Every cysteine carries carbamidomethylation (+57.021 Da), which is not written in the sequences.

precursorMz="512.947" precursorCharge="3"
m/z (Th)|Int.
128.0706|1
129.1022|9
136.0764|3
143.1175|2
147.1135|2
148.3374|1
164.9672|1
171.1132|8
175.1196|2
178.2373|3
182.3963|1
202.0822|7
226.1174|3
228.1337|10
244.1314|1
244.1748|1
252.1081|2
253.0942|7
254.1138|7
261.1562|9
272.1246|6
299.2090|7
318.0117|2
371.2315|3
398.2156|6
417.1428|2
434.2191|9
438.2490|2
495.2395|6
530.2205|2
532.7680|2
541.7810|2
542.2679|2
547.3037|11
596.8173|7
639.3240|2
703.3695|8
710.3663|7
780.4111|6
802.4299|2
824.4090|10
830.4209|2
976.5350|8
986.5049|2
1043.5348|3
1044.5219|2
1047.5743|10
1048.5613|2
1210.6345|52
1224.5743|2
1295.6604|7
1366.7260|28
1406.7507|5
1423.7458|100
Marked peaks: 129.1022 y1-H2O | 136.0764 immonium Y | 143.1175 a2 | 147.1135 y1 | 171.1132 b2 | 228.1337 b3 | 438.2490 y4 | 541.7810 b11-NH3^2 | 596.8173 y11-H2O^2 | 703.3695 y14-H2O^2 | 976.5350 y9 | 1047.5743 y10 | 1210.6345 y11 | 1366.7260 y13 | 1423.7458 y14
Matches:
  LGGVYAPRPSTGPHK - 99%
Modifications: none
Calculated monoisotopic mass: 1535.8209 Da
Explained intensity: 62%
Backbone bonds with an ion: 8 of 14
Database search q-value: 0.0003
Order not shown by the fragments: P7-T11, G12-H14

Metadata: Organisms in this study: Spodoptera frugiperda and Trichoplusia ni. Sample details: strain: High Five; material: cells; extract: tryptic peptides, high pH reversed-phase prefractionated; method: MaxQuant Andromeda peak list, HCD FTMS. Protein cleavage by trypsin. Fragment peaks have been charge-reduced to 1+ wherever their charge could be determined.